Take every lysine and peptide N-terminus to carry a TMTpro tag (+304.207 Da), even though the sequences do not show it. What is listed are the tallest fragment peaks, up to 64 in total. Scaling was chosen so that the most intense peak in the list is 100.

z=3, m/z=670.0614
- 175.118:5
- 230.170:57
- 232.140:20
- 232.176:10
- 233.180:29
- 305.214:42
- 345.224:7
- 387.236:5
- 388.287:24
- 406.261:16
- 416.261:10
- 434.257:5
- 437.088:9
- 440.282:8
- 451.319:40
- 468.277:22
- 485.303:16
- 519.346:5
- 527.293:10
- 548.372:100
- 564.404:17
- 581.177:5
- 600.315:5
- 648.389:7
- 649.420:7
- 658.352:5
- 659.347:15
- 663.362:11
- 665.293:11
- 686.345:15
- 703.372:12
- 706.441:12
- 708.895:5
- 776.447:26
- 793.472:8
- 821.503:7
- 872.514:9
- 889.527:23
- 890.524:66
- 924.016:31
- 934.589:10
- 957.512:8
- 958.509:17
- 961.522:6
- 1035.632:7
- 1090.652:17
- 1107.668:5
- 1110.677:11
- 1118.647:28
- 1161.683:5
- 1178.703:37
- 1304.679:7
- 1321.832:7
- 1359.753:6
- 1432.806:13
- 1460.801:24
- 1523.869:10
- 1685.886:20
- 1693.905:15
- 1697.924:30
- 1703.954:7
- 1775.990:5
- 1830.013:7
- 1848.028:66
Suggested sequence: YW[Dioxidation]KPSGTPK (90%)
Mods: dioxidation on W2
Chemical formula: C75[13C]21H149N15[15N]6O24
Monoisotopic mass: 2007.1611 Da
Error: +0.6 ppm
Share of listed intensity explained: 41%
Measured neutral mass: 2007.162 Da
Order taken from the database: none
Fragment matches: 548.372 is y2+, 890.524 is y6+, 305.214 is whole tag, 451.319 is y1+, 1118.647 is b3+, 776.447 is y5-NH3+, 1460.801 is b7+, 468.277 is b1+, 1090.652 is a3+, 686.345 is b2+, 1432.806 is a7+, 706.441 is y4+, 1523.869 is y8-NH3+, 872.514 is y6-H2O+, 440.282 is a1+, 793.472 is y5+, 649.420 is y3+, 1359.753 is b6+, 658.352 is a2+

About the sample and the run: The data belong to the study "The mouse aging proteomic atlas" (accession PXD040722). Sample: Mus musculus. Sample conditions: strain: C57BL/6J; genotype: wild type; mixed in run: ages 6, 15, 24 and 30 months. Digested with trypsin. Instrument for these spectra: Orbitrap Fusion Lumos.